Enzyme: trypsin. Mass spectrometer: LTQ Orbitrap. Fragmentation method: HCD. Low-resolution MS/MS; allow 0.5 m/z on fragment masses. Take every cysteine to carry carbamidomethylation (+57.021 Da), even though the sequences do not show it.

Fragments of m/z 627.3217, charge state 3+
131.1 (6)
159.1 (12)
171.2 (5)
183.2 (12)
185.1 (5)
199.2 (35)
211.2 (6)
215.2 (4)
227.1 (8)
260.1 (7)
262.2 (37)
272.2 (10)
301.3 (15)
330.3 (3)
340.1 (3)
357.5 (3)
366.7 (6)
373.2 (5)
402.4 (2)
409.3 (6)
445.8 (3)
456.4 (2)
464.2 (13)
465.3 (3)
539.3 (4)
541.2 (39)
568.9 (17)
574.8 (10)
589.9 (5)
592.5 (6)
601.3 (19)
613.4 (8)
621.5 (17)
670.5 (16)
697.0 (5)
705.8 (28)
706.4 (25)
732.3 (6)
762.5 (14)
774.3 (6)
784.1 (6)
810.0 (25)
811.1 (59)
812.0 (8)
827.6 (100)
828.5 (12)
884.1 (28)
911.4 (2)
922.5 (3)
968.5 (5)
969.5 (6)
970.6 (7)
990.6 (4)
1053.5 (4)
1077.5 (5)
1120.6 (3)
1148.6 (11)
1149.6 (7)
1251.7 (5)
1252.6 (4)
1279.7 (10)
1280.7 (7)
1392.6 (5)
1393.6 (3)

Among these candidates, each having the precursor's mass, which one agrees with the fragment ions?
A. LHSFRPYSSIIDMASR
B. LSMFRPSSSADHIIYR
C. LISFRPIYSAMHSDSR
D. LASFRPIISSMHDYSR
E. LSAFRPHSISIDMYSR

The peptide is LISFRPIYSAMHSDSR (C). Number of matched b and y ions: 6 for A, 6 for B, 22 for C, 7 for D and 6 for E.

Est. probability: 99%
Ions assigned:
a(2)	199.2
b(2)	227.1
y(2)	262.2
y(5)^2+	301.3
y(6)^2+	366.7
y(8)^2+	445.8
y(4)	464.2
y(4) M+1	465.3
b(9)^2+	539.3
b(10)^2+ or y(10)-H2O^2+	574.8
y(5)	601.3
prec-H2O^3+	621.5
y(6)	732.3
y(13)^2+	784.1
b(14)^2+	810.0
y(14)^2+ or b(7)	827.6
y(15)^2+	884.1
b(8)	990.6
y(9)	1053.5
b(9)	1077.5
b(10)	1148.6
b(10) M+1	1149.6
b(11)	1279.7
b(11) M+1	1280.7